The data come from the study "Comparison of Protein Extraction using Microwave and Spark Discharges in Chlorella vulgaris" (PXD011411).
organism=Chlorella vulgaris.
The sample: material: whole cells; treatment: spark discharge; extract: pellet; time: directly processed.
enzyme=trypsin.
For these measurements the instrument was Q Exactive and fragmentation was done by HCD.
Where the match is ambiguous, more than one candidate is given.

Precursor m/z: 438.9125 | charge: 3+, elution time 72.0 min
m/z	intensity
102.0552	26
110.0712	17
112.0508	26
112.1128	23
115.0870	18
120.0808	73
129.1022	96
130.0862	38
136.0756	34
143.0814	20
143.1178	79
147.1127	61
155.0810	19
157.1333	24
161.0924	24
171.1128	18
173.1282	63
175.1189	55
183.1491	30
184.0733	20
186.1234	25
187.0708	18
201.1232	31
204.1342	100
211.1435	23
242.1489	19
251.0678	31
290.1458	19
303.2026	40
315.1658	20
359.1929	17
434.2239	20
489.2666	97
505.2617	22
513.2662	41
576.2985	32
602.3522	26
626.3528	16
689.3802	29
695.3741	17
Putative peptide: KTEPGLSLGEVGK, probability 0.99
Chemical formula: C57H99N15O20 | Calculated monoisotopic mass: 1313.7191 Da | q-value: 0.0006 | Protein: HMG box domain-containing protein (D9Q98_004466, A0A9D4TPP9) | Position in protein: 61-73 | Organism: Chlorella vulgaris | Measured neutral mass: 1313.716 Da | Order not shown by the fragments: K1-E3, P4-G5, G9-E10
Fragment assignments:
| m/z | ion |
|---|---|
| 204.13 | y_2+ |
| 489.27 | y_5+ |
| 129.10 | y_1-H2O+ |
| 147.11 | y_1+ |
| 513.27 | b_5+ |
| 303.20 | y_3+ |
| 130.09 | y_1-NH3+ |
| 576.30 | b_12-NH3++ |
| 689.38 | y_7+ |
| 602.35 | y_6+ |
| 102.06 | E immonium |
| 186.12 | y_2-H2O+ |
| 695.37 | b_7-H2O+ |
| 359.19 | b_3+ |
| 626.35 | b_6+ |